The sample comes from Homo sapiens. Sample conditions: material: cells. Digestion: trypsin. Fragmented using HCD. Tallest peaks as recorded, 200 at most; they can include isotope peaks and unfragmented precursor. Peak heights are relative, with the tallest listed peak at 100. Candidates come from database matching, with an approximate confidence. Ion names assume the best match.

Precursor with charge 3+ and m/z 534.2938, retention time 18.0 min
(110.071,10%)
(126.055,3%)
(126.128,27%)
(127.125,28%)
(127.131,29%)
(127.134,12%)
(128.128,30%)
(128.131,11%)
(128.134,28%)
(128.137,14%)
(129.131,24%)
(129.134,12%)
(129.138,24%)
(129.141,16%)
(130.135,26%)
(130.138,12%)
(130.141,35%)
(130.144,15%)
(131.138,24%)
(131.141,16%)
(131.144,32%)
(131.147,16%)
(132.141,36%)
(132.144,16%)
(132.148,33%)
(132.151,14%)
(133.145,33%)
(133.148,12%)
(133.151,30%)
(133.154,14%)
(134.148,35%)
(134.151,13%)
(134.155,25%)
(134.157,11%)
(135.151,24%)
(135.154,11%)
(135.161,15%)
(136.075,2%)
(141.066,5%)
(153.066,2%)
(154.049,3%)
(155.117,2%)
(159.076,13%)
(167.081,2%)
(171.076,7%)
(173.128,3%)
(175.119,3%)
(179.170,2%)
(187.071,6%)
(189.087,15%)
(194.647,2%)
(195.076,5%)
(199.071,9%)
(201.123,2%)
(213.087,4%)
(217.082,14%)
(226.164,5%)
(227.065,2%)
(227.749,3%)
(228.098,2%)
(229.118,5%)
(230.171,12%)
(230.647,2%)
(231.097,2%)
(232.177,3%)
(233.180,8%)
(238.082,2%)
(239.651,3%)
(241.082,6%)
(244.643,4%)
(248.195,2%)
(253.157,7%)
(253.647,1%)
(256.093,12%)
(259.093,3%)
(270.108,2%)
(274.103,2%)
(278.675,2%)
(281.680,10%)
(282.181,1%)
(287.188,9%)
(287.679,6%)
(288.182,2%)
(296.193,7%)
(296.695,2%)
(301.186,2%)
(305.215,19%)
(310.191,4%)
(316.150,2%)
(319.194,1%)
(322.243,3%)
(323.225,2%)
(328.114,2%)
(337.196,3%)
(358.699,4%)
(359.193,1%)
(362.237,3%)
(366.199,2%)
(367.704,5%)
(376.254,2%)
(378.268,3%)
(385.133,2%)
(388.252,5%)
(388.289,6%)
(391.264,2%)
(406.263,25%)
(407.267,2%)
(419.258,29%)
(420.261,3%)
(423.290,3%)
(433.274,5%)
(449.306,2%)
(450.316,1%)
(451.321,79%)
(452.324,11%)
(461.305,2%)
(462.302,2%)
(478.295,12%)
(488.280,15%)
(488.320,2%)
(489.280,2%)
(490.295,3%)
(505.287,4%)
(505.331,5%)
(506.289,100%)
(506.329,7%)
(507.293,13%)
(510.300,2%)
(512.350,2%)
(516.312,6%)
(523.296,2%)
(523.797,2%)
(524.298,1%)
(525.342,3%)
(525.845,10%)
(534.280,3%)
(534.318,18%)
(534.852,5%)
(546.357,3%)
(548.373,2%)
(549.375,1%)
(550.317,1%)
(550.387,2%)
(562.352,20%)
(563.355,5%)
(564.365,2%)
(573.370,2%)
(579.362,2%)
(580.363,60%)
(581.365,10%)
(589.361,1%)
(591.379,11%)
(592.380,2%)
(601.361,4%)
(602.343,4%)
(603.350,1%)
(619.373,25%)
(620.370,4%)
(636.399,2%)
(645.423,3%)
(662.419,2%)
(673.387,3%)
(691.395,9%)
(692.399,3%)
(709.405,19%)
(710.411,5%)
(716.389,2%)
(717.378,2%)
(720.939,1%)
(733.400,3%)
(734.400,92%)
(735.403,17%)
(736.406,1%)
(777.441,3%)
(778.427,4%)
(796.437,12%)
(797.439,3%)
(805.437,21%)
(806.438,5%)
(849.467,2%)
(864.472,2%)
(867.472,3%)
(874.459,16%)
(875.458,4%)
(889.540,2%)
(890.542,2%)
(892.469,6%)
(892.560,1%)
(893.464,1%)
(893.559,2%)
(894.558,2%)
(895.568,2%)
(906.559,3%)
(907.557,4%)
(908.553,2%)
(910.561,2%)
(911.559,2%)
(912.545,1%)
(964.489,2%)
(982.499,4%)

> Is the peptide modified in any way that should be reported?
Yes. Mods: a TMTpro tag on the N-terminus and a TMTpro tag on K9.

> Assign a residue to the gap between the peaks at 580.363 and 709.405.
Difference 129.042, in line with glutamate (E) (residue mass 129.043).

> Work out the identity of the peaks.
- b2, 506.289
- b4, 734.400
- y1, 451.321
- y2, 580.363
- tag reporter, 132.141
- tag reporter, 130.141
- tag reporter, 134.148
- tag reporter, 133.145
- tag reporter, 132.148
- tag reporter, 131.144
- tag reporter, 128.128
- tag reporter, 133.151
- b1, 419.258
- tag reporter, 127.131
- tag reporter, 127.125
- tag reporter, 128.134
- tag reporter, 126.128
- tag reporter, 130.135
- tag reporter, 134.155
- b3, 619.373
- tag reporter, 129.138
- tag reporter, 129.131
- tag reporter, 131.138
- tag reporter, 135.151
- b5, 805.437
- y2-H2O, 562.352
- whole tag, 305.215
- y3, 709.405
- b4 iso1, 735.403
- tag reporter, 132.144
- b6-H2O, 874.459
- tag reporter, 131.141
- tag reporter, 131.147
- tag reporter, 129.141
- tag reporter, 130.144
- b2-H2O, 488.280
- internal-SE-CO, 189.087
- tag reporter, 135.161
- tag reporter, 128.137
- tag reporter, 133.154
- internal-SE, 217.082
- tag reporter, 132.151
- b2 iso1, 507.293
- internal-AS, 159.076
- tag reporter, 134.151
- internal-DAS-H2O, 256.093
- tag reporter, 129.134
- a2, 478.295
- y4, 796.437
- tag reporter, 133.148
- tag reporter, 130.138
- tag reporter, 127.134
- tag reporter, 134.157
- a3, 591.379
- tag reporter, 128.131
- tag reporter, 135.154
- y1 iso1, 452.324
- y2-H2O++, 281.680
- y2 iso1, 581.365
- internal-SE-H2O, 199.071
- y3-H2O, 691.395
- internal-EE-H2O, 241.082
- internal-DA, 187.071
- b6, 892.469
- b5 iso1, 806.438
- y2-H2O iso1, 563.355
- y1++, 226.164
- internal-AS-H2O, 141.066
- y3 iso1, 710.411
- internal-ID, 229.118
- b6-H2O iso1, 875.458
- b3-H2O, 601.361
- y6, 982.499
- b3-NH3, 602.343
- y4-H2O, 778.427
- a5, 777.441
- y5, 867.472
- internal-EE, 259.093
- internal-SI-CO, 173.128
- b1 iso1, 420.261
- y4 iso1, 797.439
- y3-H2O iso1, 692.399
- internal-EE-CO, 231.097
- internal-DAS, 274.103
- b4-H2O, 716.389
- internal-SID, 316.150
- b4-NH3, 717.378
- internal-SI, 201.123
- a3 iso1, 592.380
- y6-H2O, 964.489
- a1, 391.264
- a6, 864.472
- y5-H2O, 849.467
- b2-H2O iso1, 489.280
- b4 iso2, 736.406
- b3-NH3 iso1, 603.350
- y2-H2O++ iso1, 282.181

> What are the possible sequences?
- (tmtpro)-NSIDASEEK(tmtpro) [0.99]

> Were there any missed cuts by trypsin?
None present.

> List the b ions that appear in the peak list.
b1, b2, b3, b4, b5 and b6.